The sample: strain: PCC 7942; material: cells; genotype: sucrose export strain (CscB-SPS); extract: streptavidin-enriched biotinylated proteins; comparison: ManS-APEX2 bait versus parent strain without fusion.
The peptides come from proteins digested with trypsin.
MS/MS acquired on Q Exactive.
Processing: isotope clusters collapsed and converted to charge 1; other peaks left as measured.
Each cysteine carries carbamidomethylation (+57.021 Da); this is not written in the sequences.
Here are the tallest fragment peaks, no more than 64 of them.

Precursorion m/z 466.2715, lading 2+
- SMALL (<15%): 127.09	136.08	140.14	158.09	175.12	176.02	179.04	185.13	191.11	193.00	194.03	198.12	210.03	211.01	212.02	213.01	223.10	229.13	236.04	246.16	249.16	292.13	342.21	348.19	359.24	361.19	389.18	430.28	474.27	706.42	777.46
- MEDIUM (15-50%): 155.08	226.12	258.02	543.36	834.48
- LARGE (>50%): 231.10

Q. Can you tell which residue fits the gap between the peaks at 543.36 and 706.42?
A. The separation is 163.06, consistent with tyrosine (Y) at residue mass 163.06.

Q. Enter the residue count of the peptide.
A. A total of 9 residues.

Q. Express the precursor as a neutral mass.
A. The expression (m/z − 1.00728) × 2 evaluates to 930.528 Da.

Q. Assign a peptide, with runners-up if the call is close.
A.
#1 PGAYLALAR, 99%

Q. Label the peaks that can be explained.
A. 127.09 -> a2; 136.08 -> Y immonium; 155.08 -> b2; 158.09 -> y1-NH3; 175.12 -> y1; 185.13 -> LA internal; 198.12 -> a3; 226.12 -> b3; 229.13 -> y2-NH3; 246.16 -> y2; 292.13 -> GAY internal; 342.21 -> y3-NH3; 348.19 -> AYL internal; 359.24 -> y3; 361.19 -> a4; 389.18 -> b4; 430.28 -> y4; 543.36 -> y5; 706.42 -> y6; 777.46 -> y7; 834.48 -> y8